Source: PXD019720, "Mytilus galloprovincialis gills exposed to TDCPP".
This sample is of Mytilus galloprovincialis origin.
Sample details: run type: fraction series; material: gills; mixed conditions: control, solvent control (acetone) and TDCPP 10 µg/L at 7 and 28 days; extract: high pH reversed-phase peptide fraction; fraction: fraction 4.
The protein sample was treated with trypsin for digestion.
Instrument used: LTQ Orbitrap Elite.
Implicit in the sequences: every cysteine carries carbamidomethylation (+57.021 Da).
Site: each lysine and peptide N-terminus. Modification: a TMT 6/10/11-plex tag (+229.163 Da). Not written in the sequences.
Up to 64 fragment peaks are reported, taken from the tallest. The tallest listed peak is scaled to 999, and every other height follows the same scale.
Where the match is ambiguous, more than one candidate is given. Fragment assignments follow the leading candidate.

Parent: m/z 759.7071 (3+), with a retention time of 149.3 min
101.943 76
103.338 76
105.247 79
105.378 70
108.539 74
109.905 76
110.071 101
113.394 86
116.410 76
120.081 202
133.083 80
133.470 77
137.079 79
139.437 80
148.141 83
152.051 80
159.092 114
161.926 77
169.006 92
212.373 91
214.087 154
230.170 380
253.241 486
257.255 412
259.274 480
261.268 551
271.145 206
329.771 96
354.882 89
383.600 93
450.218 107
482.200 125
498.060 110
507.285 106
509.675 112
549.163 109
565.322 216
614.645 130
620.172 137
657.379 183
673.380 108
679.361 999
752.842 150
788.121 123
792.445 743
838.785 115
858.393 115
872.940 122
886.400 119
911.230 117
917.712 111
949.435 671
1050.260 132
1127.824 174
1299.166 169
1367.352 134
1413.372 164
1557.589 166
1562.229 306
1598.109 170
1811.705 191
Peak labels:
949.435: y9
565.322: b3 +ATY
679.361: b4 +N
792.445: b5 +I
120.081: imm. F
230.170: intact tag
Best candidate: ATYNIIFM(+15.99)EPSPEGGSYR
ID confidence: low, 60%
Also possible: none in contention